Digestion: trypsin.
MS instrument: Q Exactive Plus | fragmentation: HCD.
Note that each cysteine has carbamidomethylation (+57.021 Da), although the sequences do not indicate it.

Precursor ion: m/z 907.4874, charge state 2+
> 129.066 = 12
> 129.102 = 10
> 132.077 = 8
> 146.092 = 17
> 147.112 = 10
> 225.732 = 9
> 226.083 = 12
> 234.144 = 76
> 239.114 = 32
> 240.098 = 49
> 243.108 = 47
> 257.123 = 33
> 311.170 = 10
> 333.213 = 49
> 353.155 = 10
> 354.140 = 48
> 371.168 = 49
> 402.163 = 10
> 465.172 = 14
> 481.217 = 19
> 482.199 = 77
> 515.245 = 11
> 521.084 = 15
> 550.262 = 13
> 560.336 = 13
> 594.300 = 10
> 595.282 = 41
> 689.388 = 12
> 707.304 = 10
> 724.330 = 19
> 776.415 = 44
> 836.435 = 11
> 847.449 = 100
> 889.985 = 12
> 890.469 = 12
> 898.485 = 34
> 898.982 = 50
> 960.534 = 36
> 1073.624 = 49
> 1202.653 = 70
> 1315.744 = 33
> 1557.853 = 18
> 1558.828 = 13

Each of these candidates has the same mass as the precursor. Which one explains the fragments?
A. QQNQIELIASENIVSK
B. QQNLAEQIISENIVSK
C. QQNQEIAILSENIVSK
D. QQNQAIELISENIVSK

A
How many b and y ions match? 14 for A, 9 for B, 11 for C and 10 for D.

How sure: high
Identified fragments: 129.10 (y1-H2O+) | 147.11 (y1+) | 234.14 (y2+) | 239.11 (b2-H2O+) | 240.10 (b2-NH3+) | 243.11 (int. QN) | 257.12 (b2+) | 333.21 (y3+) | 353.16 (b3-H2O+) | 354.14 (b3-NH3+) | 371.17 (b3+) | 402.16 (int. ASEN) | 481.22 (b4-H2O+) | 482.20 (b4-NH3+) | 560.34 (y5+) | 594.30 (b5-H2O+) | 595.28 (b5-NH3+) | 689.39 (y6+) | 724.33 (b6-NH3+) | 776.42 (y7+) | 836.44 (b7-H2O+) | 847.45 (y8+) | 898.49 (parent-H2O++) | 898.98 (parent-NH3++) | 960.53 (y9+) | 1073.62 (y10+) | 1202.65 (y11+) | 1315.74 (y12+) | 1557.85 (y14+)